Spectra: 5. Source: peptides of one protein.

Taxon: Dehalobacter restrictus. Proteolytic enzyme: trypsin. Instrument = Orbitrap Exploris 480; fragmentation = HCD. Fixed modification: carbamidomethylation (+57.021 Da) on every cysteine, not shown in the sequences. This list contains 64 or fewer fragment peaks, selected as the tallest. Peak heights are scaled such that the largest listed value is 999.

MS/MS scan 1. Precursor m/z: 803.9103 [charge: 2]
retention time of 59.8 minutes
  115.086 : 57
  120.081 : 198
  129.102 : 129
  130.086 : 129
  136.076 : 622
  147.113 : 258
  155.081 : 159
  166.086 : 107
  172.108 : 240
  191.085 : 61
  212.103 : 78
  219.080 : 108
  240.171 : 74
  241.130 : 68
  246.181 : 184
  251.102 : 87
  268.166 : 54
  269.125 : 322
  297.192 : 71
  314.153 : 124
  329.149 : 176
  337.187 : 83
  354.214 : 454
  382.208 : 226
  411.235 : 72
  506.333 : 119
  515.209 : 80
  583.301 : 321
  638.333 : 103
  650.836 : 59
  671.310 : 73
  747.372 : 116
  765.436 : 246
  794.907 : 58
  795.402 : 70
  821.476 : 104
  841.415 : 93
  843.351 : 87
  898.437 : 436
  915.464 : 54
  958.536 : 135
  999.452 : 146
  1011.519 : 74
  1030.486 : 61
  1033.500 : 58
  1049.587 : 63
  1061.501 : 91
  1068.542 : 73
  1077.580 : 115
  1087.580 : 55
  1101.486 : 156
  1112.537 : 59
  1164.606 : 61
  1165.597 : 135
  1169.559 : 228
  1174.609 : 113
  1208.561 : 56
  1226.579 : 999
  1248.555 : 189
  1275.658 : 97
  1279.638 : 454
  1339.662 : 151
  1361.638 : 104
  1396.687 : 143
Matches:
- MSLTSEHTVDFLVK, probability 0.99
Explained peaks:
ion	m/z
immonium F	120.081
y1-H2O	129.102
y1-NH3	130.086
y1	147.113
a2	191.085
b2	219.080
y2	246.181
b3-H2O	314.153
y4	506.333
y11²⁺	638.333
p-H2O²⁺	794.907
p-NH3²⁺	795.402
y7	821.476
y8	958.536
y9	1087.580
b10	1101.486
y10	1174.609
b11	1248.555
y11	1275.658
b12	1361.638

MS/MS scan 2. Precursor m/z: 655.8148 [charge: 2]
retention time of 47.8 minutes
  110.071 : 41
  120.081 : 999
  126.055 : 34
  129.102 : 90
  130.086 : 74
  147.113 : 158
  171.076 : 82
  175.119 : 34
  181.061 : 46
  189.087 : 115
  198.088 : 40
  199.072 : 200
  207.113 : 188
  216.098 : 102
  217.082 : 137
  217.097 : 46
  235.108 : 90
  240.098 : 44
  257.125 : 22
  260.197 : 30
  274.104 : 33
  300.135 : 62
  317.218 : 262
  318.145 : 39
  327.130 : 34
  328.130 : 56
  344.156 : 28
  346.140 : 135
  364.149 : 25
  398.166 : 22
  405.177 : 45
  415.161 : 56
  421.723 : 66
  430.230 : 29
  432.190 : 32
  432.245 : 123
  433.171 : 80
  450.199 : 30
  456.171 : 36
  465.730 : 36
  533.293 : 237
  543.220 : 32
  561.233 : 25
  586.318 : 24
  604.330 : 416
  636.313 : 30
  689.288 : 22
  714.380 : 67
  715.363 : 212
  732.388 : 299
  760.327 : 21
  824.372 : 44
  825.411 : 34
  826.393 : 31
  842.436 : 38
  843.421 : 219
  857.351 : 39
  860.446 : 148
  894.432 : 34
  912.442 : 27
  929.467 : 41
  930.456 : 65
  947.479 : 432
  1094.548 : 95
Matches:
- ESFSQQATDGLK, probability 0.99
Explained peaks:
ion	m/z
immonium F	120.081
y1-H2O	129.102
y1-NH3	130.086
y1	147.113
a2	189.087
SQ-H2O internal	198.088
b2-H2O	199.072
SF-CO internal	207.113
SQ internal	216.098
b2	217.082
SF-H2O internal	217.097
SF internal	235.108
QQ internal	257.125
y2	260.197
TDG internal	274.104
y3	317.218
SQQ internal	344.156
b3-H2O	346.140
b3	364.149
y8-H2O²⁺	421.723
y4	432.245
b4-H2O	433.171
SFSQ internal	450.199
y9-NH3²⁺	465.730
y5	533.293
b5-H2O	561.233
y6-H2O	586.318
y6	604.330
b6-H2O	689.288
y7-H2O	714.380
y7-NH3	715.363
y7	732.388
b7-H2O	760.327
y8-H2O	842.436
y8-NH3	843.421
y8	860.446
y9-H2O	929.467
y9-NH3	930.456
y9	947.479
y10	1094.548

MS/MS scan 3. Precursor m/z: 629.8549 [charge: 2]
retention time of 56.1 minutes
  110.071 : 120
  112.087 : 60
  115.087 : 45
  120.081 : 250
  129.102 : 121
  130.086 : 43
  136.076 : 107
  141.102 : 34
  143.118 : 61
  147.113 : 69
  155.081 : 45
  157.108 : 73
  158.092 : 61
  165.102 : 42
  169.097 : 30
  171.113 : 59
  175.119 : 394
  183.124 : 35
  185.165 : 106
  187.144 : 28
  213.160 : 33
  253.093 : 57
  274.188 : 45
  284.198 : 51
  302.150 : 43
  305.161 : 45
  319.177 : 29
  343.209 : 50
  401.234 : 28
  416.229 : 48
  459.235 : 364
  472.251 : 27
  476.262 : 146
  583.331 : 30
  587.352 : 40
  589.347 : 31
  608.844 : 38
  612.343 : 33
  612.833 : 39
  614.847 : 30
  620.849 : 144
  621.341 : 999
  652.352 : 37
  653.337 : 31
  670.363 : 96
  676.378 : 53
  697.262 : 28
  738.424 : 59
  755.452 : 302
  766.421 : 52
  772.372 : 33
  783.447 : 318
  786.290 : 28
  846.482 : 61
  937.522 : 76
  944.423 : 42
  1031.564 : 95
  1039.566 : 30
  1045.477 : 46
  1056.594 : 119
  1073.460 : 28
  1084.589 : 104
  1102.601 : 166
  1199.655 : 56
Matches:
- RAGQGLSIPGFR, probability 0.99
Explained peaks:
ion	m/z
immonium R-NH3	112.087
immonium F	120.081
GL-CO internal	143.118
PG internal	155.081
y1-H2O	157.108
y1-NH3	158.092
GL internal	171.113
y1	175.119
PGF internal	302.150
y2-NH3	305.161
y4-NH3	459.235
y4	476.262
b6	583.331
y5	589.347
p-H2O²⁺	620.849
p-NH3²⁺	621.341
b7-H2O	652.352
b7-NH3	653.337
b7	670.363
y6	676.378
a8	755.452
b8-NH3	766.421
b8	783.447
y8	846.482
b10	937.522
y10	1031.564
a11	1056.594
b11	1084.589
y11	1102.601

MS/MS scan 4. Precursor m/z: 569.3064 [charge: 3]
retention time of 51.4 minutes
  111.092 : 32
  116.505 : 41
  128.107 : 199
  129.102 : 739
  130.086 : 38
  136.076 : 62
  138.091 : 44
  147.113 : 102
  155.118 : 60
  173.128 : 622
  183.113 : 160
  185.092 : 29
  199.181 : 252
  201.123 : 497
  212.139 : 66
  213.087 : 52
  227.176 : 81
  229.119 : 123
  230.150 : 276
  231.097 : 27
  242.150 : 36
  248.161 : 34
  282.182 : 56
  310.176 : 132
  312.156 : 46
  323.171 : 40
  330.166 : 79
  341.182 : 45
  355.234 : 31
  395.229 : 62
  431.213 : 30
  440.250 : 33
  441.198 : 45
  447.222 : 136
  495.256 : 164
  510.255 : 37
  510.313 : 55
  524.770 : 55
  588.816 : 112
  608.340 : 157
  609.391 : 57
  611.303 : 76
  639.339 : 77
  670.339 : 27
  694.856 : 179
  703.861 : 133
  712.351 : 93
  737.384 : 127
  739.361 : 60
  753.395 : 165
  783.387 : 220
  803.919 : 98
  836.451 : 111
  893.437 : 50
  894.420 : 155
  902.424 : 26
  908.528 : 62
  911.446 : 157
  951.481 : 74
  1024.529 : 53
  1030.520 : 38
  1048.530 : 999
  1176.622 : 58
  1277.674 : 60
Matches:
- VTVETKPDVELGQYK, probability 0.99
Explained peaks:
ion	m/z
y1-H2O	129.102
y1-NH3	130.086
immonium Y	136.076
y1	147.113
a2	173.128
b2-H2O	183.113
PD-CO internal	185.092
b2	201.123
TK-H2O internal	212.139
PD internal	213.087
VE internal	229.119
TK internal	230.150
ET internal	231.097
b3-H2O	282.182
y2	310.176
PDV internal	312.156
TVE internal	330.166
KPD internal	341.182
TVET internal	431.213
KPDV internal	440.250
PDVE internal	441.198
y4	495.256
y9²⁺	524.770
y10²⁺	588.816
y5	608.340
PDVELG internal	611.303
y11²⁺	639.339
y12-H2O²⁺	694.856
y12²⁺	703.861
y6	737.384
y13²⁺	753.395
y14²⁺	803.919
y7	836.451
y8	951.481
y9-H2O	1030.520
y9	1048.530
y10	1176.622
y11	1277.674

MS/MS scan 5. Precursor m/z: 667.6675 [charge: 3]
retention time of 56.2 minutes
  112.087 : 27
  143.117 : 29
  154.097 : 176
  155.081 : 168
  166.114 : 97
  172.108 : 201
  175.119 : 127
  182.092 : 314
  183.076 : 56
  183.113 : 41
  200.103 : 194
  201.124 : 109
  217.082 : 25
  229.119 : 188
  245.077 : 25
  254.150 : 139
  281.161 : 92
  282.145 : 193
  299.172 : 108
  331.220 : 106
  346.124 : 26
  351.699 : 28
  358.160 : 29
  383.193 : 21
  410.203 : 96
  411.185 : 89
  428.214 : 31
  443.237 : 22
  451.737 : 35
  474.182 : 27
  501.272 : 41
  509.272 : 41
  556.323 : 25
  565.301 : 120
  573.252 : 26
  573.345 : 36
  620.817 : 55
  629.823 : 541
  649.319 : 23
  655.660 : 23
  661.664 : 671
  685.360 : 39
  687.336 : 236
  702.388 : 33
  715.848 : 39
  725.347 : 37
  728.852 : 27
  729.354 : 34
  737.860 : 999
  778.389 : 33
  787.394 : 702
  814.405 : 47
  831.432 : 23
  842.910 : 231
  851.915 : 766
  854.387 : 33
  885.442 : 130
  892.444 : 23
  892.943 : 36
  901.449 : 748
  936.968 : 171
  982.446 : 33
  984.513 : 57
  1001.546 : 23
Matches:
- QAVEVTDEQVAEELERR, probability 0.99
Explained peaks:
ion	m/z
immonium R-NH3	112.087
y2²⁺	166.114
a2	172.108
y1	175.119
b2-H2O	182.092
b2-NH3	183.076
VT-H2O internal	183.113
b2	200.103
VT internal	201.124
TD internal	217.082
VE internal	229.119
DE internal	245.077
b3-H2O	281.161
b3-NH3	282.145
b3	299.172
y2	331.220
TDE internal	346.124
y5²⁺	351.699
b4-H2O	410.203
b4-NH3	411.185
b4	428.214
y3-NH3	443.237
y7²⁺	451.737
TDEQ internal	474.182
y8²⁺	501.272
b5-H2O	509.272
y4-NH3	556.323
y9²⁺	565.301
y4	573.345
y10-H2O²⁺	620.817
y10²⁺	629.823
p-H2O³⁺	661.664
y5-NH3	685.360
y11²⁺	687.336
y5	702.388
b7-H2O	725.347
y12-H2O²⁺	728.852
y12-NH3²⁺	729.354
y12²⁺	737.860
y13-H2O²⁺	778.389
y13²⁺	787.394
y6-NH3	814.405
y6	831.432
y14-H2O²⁺	842.910
y14²⁺	851.915
b8-H2O	854.387
y7-NH3	885.442
y15-H2O²⁺	892.444
y15-NH3²⁺	892.943
y15²⁺	901.449
y16²⁺	936.968
b9-H2O	982.446
y8-NH3	984.513
y8	1001.546

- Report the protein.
  Trigger factor (tig, A0A857DJN7).

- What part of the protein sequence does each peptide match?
  RAGQGLSIPGFR (34-45), VTVETKPDVELGQYK (108-122), QAVEVTDEQVAEELERR (129-145), ESFSQQATDGLK (346-357), MSLTSEHTVDFLVK (411-424).

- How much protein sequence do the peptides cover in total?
  covered=70; length=449 residues; coverage=16%